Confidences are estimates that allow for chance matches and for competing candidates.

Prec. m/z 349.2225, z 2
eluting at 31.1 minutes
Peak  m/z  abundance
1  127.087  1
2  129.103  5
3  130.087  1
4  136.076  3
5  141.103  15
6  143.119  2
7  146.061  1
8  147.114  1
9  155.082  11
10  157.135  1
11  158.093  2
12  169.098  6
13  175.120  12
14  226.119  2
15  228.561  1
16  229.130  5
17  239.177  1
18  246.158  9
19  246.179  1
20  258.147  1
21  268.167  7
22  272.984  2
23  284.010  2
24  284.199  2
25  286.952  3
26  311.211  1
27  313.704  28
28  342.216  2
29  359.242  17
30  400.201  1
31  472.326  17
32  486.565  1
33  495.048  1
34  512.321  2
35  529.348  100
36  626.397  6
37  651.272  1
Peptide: APGLLAR (confidence 99%)
Mods: none
Formula: C31H56N10O8
Theoretical neutral mass: 696.4283 Da
Share of listed intensity explained: 89%
Taxon: Homo sapiens
Fragment annotation:
127.087	internal PG-CO
141.103	a2
155.082	internal PG
158.093	y1-NH3
169.098	b2
175.120	y1
226.119	b3
229.130	y2-NH3
246.158	y2
268.167	internal PGL
284.199	internal GLL
313.704	y6++
342.216	y3-NH3
359.242	y3
472.326	y4
512.321	y5-NH3
529.348	y5
626.397	y6

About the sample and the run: The sample is from Homo sapiens. For these spectra the fragmentation method was HCD.